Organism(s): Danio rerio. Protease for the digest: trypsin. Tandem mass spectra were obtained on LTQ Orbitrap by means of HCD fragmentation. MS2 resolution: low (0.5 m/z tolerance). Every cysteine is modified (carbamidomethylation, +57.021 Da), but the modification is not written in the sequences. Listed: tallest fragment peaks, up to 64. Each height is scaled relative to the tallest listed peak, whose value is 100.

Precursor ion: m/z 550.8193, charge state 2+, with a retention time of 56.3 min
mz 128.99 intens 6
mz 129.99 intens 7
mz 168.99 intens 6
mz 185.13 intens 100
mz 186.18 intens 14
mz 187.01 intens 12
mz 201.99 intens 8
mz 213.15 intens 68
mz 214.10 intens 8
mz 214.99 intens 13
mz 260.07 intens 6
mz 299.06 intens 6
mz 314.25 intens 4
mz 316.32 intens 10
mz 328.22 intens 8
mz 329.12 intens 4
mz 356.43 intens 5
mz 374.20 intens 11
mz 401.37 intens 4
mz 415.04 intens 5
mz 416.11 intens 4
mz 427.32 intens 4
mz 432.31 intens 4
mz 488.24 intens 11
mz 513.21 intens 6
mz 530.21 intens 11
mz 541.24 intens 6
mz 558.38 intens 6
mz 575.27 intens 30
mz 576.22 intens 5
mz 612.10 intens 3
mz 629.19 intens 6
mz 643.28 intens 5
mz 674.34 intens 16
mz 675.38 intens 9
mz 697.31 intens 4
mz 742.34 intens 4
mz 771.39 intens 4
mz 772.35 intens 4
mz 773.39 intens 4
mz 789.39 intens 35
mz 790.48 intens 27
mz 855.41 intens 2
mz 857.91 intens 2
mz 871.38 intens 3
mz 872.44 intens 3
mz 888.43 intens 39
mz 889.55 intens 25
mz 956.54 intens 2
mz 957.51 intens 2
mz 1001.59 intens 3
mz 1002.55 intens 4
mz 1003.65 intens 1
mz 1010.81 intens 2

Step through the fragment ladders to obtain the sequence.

The precursor has m/z 550.8193 and charge 2+, which gives a neutral mass of 1099.624 Da.

Reading from the C-terminal end, the y series starts at water plus a proton (19.018):
y2 260.07: +241.05 = a gap that fits K/Q + L/I (order open)
y3 374.20: +114.13 = N
y4 488.24: +114.04 = N
y5 575.27: +87.03 = S
y6 674.34: +99.07 = V
y7 789.39: +115.05 = D
y8 888.43: +99.04 = V
y9 1001.59: +113.16 = L/I
MH+ minus the last y ion: 99.04 = V

From the N-terminus, the b series, with one proton (1.007) as its origin:
b2 213.15: +212.14 = a gap that fits D + P, or L/I + V (order open)
b4 427.32: +214.17 = a gap that fits D + V, or L/I + T (order open)

Sequence with mass gaps: VLVDVSNN{241.05}. L = Leu or Ile.

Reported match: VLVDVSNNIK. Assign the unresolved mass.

IK weighs 241.179, for the gap of 241.05.
The peptide's calculated mass is 1099.624 Da.

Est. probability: 99%
Ions assigned: 128.99: y1-H2O+, 129.99: y1-NH3+, 185.13: a2+, 213.15: b2+, 260.07: y2+, 374.20: y3+, 427.32: b4+, 488.24: y4+, 575.27: y5+, 576.22: y5+ iso1, 674.34: y6+, 675.38: y6+ iso1, 771.39: y7-H2O+, 772.35: y7-NH3+, 789.39: y7+, 871.38: y8-NH3+, 888.43: y8+, 889.55: y8+ iso1, 1001.59: y9+